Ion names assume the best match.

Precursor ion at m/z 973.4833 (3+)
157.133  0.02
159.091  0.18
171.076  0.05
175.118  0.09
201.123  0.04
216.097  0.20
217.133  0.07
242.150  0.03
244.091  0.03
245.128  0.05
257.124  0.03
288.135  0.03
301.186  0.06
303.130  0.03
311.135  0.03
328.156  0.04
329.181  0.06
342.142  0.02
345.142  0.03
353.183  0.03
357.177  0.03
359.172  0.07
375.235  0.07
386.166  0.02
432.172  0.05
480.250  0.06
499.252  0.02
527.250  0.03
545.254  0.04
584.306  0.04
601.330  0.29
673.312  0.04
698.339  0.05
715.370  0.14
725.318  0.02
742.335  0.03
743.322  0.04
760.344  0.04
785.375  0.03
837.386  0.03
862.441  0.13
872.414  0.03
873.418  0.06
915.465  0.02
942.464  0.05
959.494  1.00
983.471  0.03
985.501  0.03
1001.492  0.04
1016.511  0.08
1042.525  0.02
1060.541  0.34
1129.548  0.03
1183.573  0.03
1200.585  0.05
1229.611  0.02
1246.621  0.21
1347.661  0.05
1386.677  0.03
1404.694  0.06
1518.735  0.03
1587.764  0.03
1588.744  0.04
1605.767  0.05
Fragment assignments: no ion series assigned
Call: unknown

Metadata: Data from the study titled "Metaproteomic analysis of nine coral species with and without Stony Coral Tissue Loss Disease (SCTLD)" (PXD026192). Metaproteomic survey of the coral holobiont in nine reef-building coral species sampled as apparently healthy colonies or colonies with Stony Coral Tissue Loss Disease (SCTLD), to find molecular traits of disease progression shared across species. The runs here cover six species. Coral skeleton with tissue was lysed in 5% SDS by brushing and tip sonication, then reduced (DTT), alkylated (CAA) and trypsin-digested on micro S-traps; label-free bottom-up LC-MS/MS on an Orbitrap Fusion Lumos. Recorded for this sample: organism: Dichocoenia stokesii; material: coral nubbin (tissue with skeleton). The digestion used trypsin. The mass spectrometer was Orbitrap Fusion Lumos.